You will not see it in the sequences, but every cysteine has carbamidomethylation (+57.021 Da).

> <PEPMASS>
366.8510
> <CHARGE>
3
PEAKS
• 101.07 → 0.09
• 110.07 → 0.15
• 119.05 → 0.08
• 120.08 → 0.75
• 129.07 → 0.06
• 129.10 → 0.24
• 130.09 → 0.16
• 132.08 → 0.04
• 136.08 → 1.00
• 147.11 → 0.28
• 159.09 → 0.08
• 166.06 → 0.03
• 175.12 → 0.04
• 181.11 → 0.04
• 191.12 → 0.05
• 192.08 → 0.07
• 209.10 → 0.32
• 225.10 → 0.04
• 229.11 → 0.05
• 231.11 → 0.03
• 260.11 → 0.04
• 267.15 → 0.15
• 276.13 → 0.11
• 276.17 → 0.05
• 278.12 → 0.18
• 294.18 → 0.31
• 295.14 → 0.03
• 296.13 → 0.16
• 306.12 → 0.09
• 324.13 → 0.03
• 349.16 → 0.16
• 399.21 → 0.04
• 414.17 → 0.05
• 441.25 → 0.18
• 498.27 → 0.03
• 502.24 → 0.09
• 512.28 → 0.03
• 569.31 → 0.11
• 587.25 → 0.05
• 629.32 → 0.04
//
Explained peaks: 147.11 -> y1, 294.18 -> y2, 441.25 -> y3, 512.28 -> y4, 569.31 -> y5, 209.10 -> b2, 296.13 -> b3, 587.25 -> b6, 129.10 -> y1-18, 130.09 -> y1-17, 276.17 -> y2-18, 278.12 -> b3-18, 349.16 -> b4-18, 181.11 -> a2, 101.07 -> int GA-28, 129.07 -> int GA, 225.10 -> int HS, 267.15 -> int FF-28, 276.13 -> int GAF, 295.14 -> int FF, 110.07 -> imm H, 120.08 -> imm F, 136.08 -> imm Y
Top hit: AHSAYGAFFK (99%)
PTMs: none | Monoisotopic mass: 1097.5294 Da | Precursor mass error: +1.6 ppm | Bond coverage: 7 of 9 | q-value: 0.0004 | Residues whose order the peaks leave open: A1-H2, A4-Y5

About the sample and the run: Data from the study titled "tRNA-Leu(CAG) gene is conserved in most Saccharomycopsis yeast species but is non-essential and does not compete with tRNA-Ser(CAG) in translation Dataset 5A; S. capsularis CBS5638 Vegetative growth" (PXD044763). The sample originates from Saccharomycopsis capsularis. Cleaved with trypsin. These spectra were measured on Q Exactive. Where isotope peaks gave a fragment's charge, it was converted to its singly charged m/z.